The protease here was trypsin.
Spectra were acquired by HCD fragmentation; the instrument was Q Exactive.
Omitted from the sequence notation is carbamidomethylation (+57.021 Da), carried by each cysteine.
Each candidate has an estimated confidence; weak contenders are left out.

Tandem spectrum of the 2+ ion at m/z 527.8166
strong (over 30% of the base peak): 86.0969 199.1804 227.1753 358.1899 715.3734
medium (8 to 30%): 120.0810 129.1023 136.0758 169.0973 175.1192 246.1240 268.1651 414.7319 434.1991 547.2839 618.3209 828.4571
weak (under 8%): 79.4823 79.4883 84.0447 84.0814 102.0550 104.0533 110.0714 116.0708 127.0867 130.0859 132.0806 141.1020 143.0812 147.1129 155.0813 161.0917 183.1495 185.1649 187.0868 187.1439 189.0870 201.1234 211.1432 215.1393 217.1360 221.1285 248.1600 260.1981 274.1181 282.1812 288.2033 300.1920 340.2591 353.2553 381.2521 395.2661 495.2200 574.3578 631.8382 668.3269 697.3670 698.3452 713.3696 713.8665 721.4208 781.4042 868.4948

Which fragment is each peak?
175.1192 y1 +R, 434.1991 y4 +GSD, 547.2839 y5 +L, 618.3209 y6 +A, 715.3734 y7 +P, 358.1899 y7^2, 828.4571 y8 +L, 414.7319 y8^2, 227.1753 b2 +LI, 340.2591 b3 +L, 697.3670 y7-18, 698.3452 y7-17, 199.1804 a2, 141.1020 int PA-28, 169.0973 int PA, 183.1495 int LP-28, 211.1432 int LP, 282.1812 int LPA, 395.2661 int ILPA, 86.0969 immonium L/I

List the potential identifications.
LILPALGSDR
Confidence: confident, 99%